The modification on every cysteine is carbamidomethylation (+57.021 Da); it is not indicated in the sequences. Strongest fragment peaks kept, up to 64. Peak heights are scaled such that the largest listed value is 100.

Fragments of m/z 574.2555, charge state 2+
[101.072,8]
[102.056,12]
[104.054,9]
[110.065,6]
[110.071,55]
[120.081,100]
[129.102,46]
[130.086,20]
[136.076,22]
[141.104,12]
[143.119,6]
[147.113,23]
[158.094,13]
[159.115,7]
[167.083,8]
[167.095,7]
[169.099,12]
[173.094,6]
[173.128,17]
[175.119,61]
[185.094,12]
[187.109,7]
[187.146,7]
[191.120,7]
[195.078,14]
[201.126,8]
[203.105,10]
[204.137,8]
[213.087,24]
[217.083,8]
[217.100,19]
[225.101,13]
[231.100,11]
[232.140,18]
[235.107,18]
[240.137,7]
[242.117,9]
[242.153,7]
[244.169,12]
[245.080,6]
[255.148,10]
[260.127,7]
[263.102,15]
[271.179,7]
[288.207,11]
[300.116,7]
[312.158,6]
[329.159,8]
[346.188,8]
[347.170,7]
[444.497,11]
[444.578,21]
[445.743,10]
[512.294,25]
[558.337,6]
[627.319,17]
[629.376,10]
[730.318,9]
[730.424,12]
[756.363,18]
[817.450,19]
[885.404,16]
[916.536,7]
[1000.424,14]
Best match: FDEEDSHIR
Conf.: very high
Molecular formula: C48H70N14O19 | Bond coverage: 6 of 8 | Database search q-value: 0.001 | Neutral mass: 1146.496 Da | Order taken from the database: S6-I8
What each peak is:
102.056	immonium E
110.071	immonium H
120.081	immonium F
158.094	y1-17
175.119	y1
235.107	a2
263.102	b2
271.179	y2-17
512.294	y4
627.319	y5
756.363	y6
885.404	y7
1000.424	y8

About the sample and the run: Species listed for the study: Rattus norvegicus and Clonorchis sinensis. Sample conditions: time: adult stage. Digested with trypsin. These spectra were measured on LTQ Orbitrap Elite.